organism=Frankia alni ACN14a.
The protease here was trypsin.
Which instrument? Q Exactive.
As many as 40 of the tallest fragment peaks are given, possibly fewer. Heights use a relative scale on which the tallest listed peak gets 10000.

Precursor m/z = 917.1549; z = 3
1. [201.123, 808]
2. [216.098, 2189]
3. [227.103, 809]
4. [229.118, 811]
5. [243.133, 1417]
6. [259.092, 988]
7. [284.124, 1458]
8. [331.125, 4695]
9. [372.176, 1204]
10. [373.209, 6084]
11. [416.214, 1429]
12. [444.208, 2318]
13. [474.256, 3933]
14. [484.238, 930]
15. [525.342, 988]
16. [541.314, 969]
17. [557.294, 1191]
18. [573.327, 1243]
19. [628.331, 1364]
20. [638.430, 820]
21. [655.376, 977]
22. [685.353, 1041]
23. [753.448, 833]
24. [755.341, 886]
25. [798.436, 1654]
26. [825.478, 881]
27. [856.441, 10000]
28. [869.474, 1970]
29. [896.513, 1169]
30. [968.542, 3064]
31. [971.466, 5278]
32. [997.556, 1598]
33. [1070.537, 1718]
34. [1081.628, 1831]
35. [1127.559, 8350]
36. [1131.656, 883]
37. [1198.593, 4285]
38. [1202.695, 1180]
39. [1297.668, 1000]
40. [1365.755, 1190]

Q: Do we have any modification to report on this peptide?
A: Negative.

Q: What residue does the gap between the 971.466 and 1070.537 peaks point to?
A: The gap is 99.071, which matches valine (V), residue mass 99.068.

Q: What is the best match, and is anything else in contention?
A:
1) SQDILAGLAVILEEVAGVDPADVTPEK 99%

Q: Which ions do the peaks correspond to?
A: 856.441 = y8; 1127.559 = y11; 373.209 = y3; 971.466 = y9; 331.125 = b3; 1198.593 = y12; 474.256 = y4; 968.542 = b10; 444.208 = b4; 216.098 = b2; 869.474 = b9; 1081.628 = b11; 1070.537 = y10; 798.436 = b8; 284.124 = internal DPA; 416.214 = a4; 243.133 = internal LE; 628.331 = b6; 573.327 = y5; 372.176 = internal LEE; 557.294 = b5; 685.353 = b7; 1297.668 = y13; 259.092 = internal EE; 484.238 = internal PADVT; 229.118 = y4-17^2+; 227.103 = internal PE; 201.123 = internal VT

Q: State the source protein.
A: Acyl carrier protein (acpP, Q0RE12), residues 2 to 28.

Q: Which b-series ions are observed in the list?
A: b2, b3, b4, b5, b6, b7, b8, b9, b10 and b11.